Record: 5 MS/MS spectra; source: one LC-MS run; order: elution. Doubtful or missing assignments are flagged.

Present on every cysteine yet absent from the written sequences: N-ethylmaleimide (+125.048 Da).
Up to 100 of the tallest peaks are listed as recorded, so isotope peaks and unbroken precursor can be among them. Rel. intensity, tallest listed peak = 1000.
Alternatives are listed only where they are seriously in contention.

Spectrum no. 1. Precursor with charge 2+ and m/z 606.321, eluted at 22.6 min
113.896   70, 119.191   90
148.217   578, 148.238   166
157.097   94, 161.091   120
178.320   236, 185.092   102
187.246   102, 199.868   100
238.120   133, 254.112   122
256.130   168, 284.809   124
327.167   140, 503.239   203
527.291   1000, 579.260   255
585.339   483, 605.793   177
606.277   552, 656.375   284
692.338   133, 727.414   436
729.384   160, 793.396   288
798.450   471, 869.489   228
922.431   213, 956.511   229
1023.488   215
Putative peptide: unidentified

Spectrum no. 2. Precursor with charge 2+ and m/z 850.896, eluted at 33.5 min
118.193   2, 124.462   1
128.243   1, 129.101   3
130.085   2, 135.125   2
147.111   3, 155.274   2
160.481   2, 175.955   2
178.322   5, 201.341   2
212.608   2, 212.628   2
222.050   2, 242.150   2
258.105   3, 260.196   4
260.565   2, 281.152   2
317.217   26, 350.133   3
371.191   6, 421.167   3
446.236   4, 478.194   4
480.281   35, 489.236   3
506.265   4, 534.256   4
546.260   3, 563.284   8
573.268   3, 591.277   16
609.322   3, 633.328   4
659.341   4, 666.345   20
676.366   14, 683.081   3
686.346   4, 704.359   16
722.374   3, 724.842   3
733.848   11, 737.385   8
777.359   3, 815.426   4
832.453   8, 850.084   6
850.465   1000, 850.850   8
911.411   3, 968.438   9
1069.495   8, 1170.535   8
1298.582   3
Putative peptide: FSPAQTTGGYSSAPSSR
Match confidence: near certain
Competing matches: n/a
Chemical formula: C72H109N21O27
Calculated mass: 1699.7802 Da
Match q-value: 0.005
Organism: Rhodotorula toruloides
Residues whose order the peaks leave open: P3-A4, G9-A13, P14-R17
Peak annotations: 446.24 [y4] | 724.84 [y15-H2O++] | 733.85 [y15++] | 777.36 [y16++] | 911.41 [y9] | 968.44 [y10] | 1069.50 [y11] | 1170.54 [y12] | 1298.58 [y13]

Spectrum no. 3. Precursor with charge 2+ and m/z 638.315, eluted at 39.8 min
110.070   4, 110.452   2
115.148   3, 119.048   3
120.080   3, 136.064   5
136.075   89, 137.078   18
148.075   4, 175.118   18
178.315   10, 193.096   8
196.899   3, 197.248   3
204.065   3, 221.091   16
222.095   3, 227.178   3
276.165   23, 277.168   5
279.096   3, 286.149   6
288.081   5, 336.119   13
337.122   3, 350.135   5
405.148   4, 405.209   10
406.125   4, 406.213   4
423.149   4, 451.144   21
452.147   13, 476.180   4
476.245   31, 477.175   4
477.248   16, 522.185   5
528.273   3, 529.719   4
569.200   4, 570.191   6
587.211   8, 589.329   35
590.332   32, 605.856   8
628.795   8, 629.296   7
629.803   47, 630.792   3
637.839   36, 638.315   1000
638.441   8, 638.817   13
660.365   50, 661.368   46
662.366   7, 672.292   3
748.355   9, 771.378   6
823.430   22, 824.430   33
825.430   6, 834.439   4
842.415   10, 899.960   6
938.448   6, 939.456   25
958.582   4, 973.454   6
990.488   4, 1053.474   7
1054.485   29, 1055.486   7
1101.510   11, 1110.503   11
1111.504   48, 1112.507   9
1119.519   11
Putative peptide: RELEGWAMQR
Match confidence: very likely
Competing matches: n/a
Chemical formula: C54H86N18O16S
Calculated mass: 1274.6190 Da
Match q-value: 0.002
Residues whose order the peaks leave open: L3-E4, G5-W6
Peak annotations: 175.12 [y1] | 286.15 [b2] | 528.27 [b4] | 629.80 [prec-NH3++] | 638.32 [prec++] | 638.82 [prec++ M+1] | 748.36 [y6] | 771.38 [b6] | 842.42 [b7] | 973.45 [b8] | 990.49 [y8] | 1101.51 [b9] | 1119.52 [y9]

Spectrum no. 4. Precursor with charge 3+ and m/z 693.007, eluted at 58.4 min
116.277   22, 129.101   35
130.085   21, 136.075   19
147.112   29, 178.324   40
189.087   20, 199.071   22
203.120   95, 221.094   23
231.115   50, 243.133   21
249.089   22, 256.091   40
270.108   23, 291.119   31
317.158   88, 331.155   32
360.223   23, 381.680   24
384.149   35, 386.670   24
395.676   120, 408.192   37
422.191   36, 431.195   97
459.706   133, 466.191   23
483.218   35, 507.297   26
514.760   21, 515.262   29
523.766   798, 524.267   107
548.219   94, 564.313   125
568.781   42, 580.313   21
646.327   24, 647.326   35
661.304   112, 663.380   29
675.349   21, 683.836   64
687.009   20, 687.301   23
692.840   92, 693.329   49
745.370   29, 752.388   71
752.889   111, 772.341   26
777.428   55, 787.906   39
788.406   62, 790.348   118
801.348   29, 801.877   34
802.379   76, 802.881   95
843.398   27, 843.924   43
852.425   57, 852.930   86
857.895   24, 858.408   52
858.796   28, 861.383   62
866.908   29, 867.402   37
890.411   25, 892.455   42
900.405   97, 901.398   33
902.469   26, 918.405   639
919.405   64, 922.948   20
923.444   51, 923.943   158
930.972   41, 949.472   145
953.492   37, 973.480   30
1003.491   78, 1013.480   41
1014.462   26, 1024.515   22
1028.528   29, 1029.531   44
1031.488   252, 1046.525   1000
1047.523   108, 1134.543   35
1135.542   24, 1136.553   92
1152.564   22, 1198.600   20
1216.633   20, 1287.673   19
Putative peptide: no confident match

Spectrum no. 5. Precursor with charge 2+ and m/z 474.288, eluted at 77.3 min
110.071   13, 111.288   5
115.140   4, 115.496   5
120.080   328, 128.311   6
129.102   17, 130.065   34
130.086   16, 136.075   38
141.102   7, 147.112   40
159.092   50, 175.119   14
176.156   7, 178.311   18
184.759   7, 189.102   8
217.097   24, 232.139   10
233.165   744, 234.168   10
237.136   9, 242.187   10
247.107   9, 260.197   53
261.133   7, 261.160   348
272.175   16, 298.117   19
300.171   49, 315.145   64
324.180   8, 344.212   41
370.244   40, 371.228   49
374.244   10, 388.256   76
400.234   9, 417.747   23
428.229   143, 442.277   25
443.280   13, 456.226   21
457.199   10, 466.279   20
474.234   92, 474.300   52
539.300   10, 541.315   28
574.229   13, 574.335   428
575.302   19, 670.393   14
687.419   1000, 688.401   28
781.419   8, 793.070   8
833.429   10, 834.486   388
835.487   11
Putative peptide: LFIWQLK
Match confidence: very likely
Competing matches: n/a
Chemical formula: C49H74N10O9
Calculated mass: 946.5640 Da
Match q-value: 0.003
Residues whose order the peaks leave open: none
Peak annotations: 120.08 [immonium F] | 129.10 [y1-H2O] | 130.09 [y1-NH3] | 147.11 [y1] | 159.09 [immonium W] | 233.17 [a2] | 234.17 [a2 M+1] | 242.19 [y2-H2O] | 260.20 [y2] | 261.16 [b2] | 272.18 [int(IW-CO)] | 300.17 [int(IW)] | 315.15 [int(WQ)] | 344.21 [y5++] | 370.24 [y3-H2O] | 371.23 [y3-NH3] | 374.24 [b3] | 388.26 [y3] | 417.75 [y6++] | 428.23 [int(IWQ)] | 541.32 [int(IWQL)] | 574.34 [y4] | 670.39 [y5-NH3] | 687.42 [y5] | 834.49 [y6] | 835.49 [y6 M+1]

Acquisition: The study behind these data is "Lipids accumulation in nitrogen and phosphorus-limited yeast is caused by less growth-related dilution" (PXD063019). Species listed for the study: Yarrowia lipolytica and Rhodotorula toruloides. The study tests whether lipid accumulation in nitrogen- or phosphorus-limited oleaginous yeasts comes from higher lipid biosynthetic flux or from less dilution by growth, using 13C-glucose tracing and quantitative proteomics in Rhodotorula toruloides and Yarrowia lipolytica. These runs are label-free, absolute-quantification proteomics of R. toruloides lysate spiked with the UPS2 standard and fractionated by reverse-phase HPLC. Recorded for this sample: strain: IFO0880; material: cells; method: label-free data-dependent acquisition, Orbitrap Fusion Lumos. Digest: trypsin. The data were collected using HCD fragmentation.